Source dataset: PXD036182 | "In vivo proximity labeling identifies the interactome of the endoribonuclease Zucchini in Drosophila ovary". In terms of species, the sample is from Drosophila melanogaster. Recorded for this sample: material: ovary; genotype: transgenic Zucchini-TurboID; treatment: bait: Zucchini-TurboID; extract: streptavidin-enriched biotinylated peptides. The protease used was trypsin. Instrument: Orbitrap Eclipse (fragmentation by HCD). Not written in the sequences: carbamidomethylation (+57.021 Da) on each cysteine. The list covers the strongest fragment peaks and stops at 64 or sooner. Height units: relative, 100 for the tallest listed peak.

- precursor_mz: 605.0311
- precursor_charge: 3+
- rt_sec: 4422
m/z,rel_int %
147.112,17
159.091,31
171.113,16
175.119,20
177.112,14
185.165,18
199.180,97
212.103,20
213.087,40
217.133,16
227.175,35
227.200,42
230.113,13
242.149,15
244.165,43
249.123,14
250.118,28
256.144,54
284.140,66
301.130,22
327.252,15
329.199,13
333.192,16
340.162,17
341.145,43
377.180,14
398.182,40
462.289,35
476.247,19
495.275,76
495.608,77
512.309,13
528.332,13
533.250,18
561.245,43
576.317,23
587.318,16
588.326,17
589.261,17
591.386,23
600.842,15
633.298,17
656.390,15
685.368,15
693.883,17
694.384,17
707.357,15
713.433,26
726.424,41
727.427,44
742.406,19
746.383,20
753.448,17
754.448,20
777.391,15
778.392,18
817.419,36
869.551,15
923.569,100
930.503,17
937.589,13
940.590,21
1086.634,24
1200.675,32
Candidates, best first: no confident match
Measured neutral mass: 1812.071 Da